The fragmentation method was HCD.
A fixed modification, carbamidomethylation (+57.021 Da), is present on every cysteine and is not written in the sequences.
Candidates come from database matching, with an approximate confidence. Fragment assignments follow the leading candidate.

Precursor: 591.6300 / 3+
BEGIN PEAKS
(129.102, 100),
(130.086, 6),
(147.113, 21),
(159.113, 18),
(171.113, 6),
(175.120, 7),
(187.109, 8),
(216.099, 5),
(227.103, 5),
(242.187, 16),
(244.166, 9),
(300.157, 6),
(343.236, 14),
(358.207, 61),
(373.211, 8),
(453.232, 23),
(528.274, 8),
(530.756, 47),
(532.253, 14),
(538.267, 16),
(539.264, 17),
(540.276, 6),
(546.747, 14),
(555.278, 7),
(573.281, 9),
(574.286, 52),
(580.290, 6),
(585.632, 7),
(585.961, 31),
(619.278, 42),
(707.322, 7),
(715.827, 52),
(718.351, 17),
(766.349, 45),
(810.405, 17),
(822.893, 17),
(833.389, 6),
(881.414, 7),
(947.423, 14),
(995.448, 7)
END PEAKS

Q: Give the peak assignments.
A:
y1 +R 175.120
y4 +ENN 532.253
y5 +S 619.278
y6 +V 718.351
y7 +D 833.389
y8 +N 947.423
y9^2 +K 538.267
y12^2 +PEE 715.827
y13^2 +T 766.349
y14^2 +L 822.893
b2 +KL 242.187
b3 +T 343.236
b9^2 528.274
y12-NH3^2 707.322
prec-H2O^3 585.632
prec-NH3^3 585.961
internal-VS-CO 159.113
internal-VS 187.109
internal-PE 227.103

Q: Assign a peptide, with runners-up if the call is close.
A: KLTPEEKNDVSENNR
Probability correct: 99%